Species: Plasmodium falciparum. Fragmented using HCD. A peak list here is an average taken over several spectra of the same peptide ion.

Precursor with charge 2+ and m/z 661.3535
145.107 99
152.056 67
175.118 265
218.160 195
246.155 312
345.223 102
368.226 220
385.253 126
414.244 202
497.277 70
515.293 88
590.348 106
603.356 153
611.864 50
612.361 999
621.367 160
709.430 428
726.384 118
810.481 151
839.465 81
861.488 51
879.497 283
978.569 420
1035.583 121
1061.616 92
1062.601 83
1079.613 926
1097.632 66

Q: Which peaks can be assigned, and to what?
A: 175.12 is y1 +R | 385.25 is y3 +PI | 709.43 is y6 +PNL | 810.48 is y7 +T | 246.16 is b1 +(itraq4)-T | 345.22 is b2 +V | 368.23 is y3-NH3 | 879.50 is y8-H3PO4 | 978.57 is y9-H3PO4 | 414.24 is b3-H3PO4 | 515.29 is b4-H3PO4 | 726.38 is b6-H3PO4 | 839.47 is b7-H3PO4 | 218.16 is a1 | 145.11 is cleaved tag

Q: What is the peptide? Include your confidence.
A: (itraq4)-TVS(ph)TPNLPIR - 0.95

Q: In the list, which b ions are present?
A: b1 and b2.

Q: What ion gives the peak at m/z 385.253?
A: The annotation at m/z 385.253 is y3, which stands for the last 3 residues (PIR), charge 1+.

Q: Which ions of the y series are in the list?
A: y1, y3, y6 and y7.